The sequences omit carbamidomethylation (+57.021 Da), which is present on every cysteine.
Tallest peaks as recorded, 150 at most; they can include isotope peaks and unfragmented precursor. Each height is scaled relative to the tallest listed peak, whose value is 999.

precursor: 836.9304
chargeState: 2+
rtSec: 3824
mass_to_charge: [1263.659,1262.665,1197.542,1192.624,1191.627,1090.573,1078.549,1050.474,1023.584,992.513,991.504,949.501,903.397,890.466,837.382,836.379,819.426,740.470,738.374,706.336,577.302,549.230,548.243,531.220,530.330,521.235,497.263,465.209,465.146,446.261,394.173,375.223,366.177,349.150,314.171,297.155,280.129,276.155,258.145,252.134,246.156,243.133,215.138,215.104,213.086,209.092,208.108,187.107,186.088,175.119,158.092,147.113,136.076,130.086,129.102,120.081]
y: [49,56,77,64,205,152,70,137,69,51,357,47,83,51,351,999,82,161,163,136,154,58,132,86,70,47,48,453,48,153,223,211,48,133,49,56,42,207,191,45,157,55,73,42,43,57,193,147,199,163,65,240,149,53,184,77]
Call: QPANATVTAIEMAVEK, 0.99
Modified residues: none; Formula: C71H121N19O25S; Matched intensity: 54%; Bond coverage: 13 of 15; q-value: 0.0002; Precursor neutral mass: 1671.846 Da
Matched peaks: 129.102 is y1-H2O, 130.086 is y1-NH3, 147.113 is y1, 158.092 is AN-CO internal, 186.088 is AN internal, 208.108 is b2-H2O, 209.092 is b2-NH3, 215.138 is IE-CO internal, 243.133 is IE internal, 258.145 is y2-H2O, 276.155 is y2, 280.129 is b3-NH3, 297.155 is b3, 314.171 is AIE internal, 375.223 is y3, 394.173 is b4-NH3, 446.261 is y4, 465.209 is b5-NH3, 577.302 is y5, 706.336 is y6, 819.426 is y7, 890.466 is y8, 949.501 is b10-H2O, 991.504 is y9, 992.513 is y9 isotope, 1078.549 is b11-H2O, 1090.573 is y10, 1191.627 is y11, 1192.624 is y11 isotope, 1262.665 is y12, 1263.659 is y12 isotope

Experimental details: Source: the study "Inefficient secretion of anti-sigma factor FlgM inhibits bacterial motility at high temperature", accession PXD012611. Material from Escherichia coli was analysed. Conditions of this sample: run type: fraction series; material: cells; pool: peptides of all growth temperatures (37°C and 42°C); extract: high pH reversed-phase peptide fraction. Proteins were subjected to digestion with trypsin. Analysis was carried out on Q Exactive.